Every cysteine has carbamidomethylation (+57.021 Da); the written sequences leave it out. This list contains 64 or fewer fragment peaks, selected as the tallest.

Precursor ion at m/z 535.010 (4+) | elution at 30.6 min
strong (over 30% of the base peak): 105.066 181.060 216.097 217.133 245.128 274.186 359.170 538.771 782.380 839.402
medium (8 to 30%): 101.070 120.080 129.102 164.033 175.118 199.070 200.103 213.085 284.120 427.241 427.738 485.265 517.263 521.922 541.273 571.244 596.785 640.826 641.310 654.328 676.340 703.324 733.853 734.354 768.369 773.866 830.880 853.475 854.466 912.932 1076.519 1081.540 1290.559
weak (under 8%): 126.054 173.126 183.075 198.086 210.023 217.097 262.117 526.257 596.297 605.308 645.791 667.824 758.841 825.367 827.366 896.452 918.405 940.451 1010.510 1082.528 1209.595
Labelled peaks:
y1+ +R	175.118
y2+ +V	274.186
y4+ +QD	517.263
y5+ +H	654.328
y6+ +N	768.369
y7+ +K	896.452
y8+ +N	1010.510
y9+ +A	1081.540
y9++	541.273
y10+ +Q	1209.595
y10++	605.308
y11++ +A	640.826
y12++ +A	676.340
y13++ +D	733.853
y14++ +P	782.380
y14+++	521.922
y15++ +N	839.402
y16++ +F	912.932
y17+++ +P	641.310
b2+ +SQ	216.097
y10-H2O++	596.297
y10-NH3++	596.785
y12-NH3++	667.824
y14-NH3++	773.866
y15-NH3++	830.880
b2-H2O+	198.086
b2-NH3+	199.070
int. AQ	200.103
int. PD	213.085
int. PF-CO	217.133
int. PF	245.128
int. FN	262.117
int. PDA	284.120
int. PFN	359.170
int. PFNPD	571.244
Q immonium	101.070
F immonium	120.080
b2+ M+1	217.097
y13++ M+1	734.354
y9+ M+1	1082.528
Assignment: SQPFNPDAAQANKNHQDVR
Certainty: 99%
PTMs: none
Intensity explained: 68%
Bond coverage: 16 of 18
Observed mass: 2136.011 Da
Order taken from the database: S1-Q2, Q16-D17

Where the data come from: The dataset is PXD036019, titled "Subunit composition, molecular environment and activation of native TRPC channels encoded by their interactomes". Species listed for the study: Mus musculus and Rattus norvegicus. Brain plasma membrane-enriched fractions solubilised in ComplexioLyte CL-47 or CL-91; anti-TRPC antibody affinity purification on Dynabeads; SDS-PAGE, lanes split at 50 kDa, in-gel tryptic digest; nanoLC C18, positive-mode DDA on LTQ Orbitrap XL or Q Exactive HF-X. Conditions of this sample: material: brain plasma membrane-enriched fraction; genotype: TRPC1 knockout; treatment: affinity purification with anti-TRPC1 antibodies (1A+1B); extract: solubilised in ComplexioLyte CL-91. Digestion protease: trypsin.